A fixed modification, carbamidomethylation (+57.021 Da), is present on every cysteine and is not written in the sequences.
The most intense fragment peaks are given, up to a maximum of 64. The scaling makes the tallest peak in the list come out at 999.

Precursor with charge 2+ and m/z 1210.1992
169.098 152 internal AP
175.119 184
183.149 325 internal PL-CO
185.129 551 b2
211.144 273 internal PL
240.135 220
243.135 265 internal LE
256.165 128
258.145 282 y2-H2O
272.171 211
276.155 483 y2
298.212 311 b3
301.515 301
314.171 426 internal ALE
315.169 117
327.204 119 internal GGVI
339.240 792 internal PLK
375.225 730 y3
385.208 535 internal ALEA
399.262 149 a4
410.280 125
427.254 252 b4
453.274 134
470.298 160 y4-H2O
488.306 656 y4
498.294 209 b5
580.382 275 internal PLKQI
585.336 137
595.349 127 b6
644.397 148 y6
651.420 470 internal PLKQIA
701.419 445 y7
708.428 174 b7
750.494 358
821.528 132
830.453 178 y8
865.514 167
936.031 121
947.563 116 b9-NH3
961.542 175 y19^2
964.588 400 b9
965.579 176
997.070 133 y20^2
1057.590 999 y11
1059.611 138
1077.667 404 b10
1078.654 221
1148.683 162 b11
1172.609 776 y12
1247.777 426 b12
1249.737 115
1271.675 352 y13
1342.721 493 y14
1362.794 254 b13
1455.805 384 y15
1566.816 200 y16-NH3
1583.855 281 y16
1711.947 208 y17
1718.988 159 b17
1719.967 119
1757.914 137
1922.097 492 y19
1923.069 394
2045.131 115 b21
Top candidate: LALEAPLKQIAVN(deam)GGLEGGVIVEK
P(correct): 99%
Modified residues: deamidation on N13 | Chemical formula: C109H187N27O34 | Calculated monoisotopic mass: 2418.3734 Da | Mass error: +4.3 ppm | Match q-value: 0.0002 | Source protein: Chaperonin GroEL (groL, A0ABY6I7C9) | Position in protein: 442-465 | Species: Streptomyces peucetius | Observed mass: 2418.384 Da

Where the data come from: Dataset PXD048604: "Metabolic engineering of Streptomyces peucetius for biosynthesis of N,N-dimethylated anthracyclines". Taxonomy: Streptomyces peucetius subsp. caesius. The sample was digested using trypsin. The mass spectrometer used was Q Exactive HF, with HCD as the fragmentation method.